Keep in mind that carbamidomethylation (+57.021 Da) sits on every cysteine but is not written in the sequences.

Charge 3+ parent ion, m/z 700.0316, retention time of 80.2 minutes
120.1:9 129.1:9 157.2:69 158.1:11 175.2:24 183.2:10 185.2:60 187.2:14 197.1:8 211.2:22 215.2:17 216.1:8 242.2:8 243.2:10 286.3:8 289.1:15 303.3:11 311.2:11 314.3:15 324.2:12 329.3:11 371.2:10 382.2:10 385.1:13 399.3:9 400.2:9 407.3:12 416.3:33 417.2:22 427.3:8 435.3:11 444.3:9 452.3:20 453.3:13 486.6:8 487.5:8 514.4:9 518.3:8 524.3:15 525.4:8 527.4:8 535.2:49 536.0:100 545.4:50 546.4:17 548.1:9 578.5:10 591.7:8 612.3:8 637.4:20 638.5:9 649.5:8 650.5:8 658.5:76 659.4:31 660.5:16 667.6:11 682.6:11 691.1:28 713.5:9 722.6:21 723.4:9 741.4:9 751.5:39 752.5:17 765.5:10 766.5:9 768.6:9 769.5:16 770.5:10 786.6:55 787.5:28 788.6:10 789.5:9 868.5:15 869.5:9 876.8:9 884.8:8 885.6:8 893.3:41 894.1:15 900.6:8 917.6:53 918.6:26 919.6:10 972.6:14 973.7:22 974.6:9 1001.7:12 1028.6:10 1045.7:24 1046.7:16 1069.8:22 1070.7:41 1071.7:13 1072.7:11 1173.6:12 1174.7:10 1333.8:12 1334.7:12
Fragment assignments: 175.2 is y(1) +R | 303.3 is y(2) +Q | 416.3 is y(3) +L | 545.4 is y(4) +E | 658.5 is y(5) +L | 786.6 is y(6) +Q | 917.6 is y(7) +M | 1045.7 is y(8) +Q | 1173.6 is y(9) +Q | 1333.8 is y(10) +C | 667.6 is y(10)²⁺ | 893.3 is y(14)²⁺ | 185.2 is b(2) +AL | 314.3 is b(3) +E | 524.3 is b(5) +PL | 637.4 is b(6) +L | 765.5 is b(7) +Q | 591.7 is b(10)²⁺ +CQQ | 769.5 is y(6)-NH3 | 900.6 is y(7)-NH3 | 1028.6 is y(8)-NH3 | 518.3 is b(9)-H2O²⁺ | 157.2 is y(1)-H2O or a(2) | 768.6 is b(13)-H2O²⁺ or y(6)-H2O | 546.4 is y(4) iso1 | 638.5 is b(6) iso1 | 659.4 is y(5) iso1 | 770.5 is y(6)-NH3 iso1 | 787.5 is y(6) iso1 | 918.6 is y(7) iso1 | 1046.7 is y(8) iso1 | 1174.7 is y(9) iso1 | 1334.7 is y(10) iso1
Peptide candidates: {"ALEPLLQCQQMQLELQR": "99%"}
PTMs: only the fixed ones
Chemical formula: C89H152N26O28S2
Calculated mass: 2097.0711 Da
Cleavages seen: 14 of 16
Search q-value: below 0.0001
Source protein: Apicomplexan specific, related protein (TGME49_223790, S8G5H2)
Taxon: Toxoplasma gondii
Measured neutral mass: 2097.073 Da
Order taken from the database: A1-L2, P4-L5

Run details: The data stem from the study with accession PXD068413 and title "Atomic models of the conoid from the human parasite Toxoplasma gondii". Taxon: Toxoplasma gondii. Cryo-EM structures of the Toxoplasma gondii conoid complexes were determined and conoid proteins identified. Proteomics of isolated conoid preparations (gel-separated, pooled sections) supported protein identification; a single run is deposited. Protein digestion was performed with trypsin. Instrument = Orbitrap Eclipse. Fragment masses are of low resolution, good to about 0.5 m/z.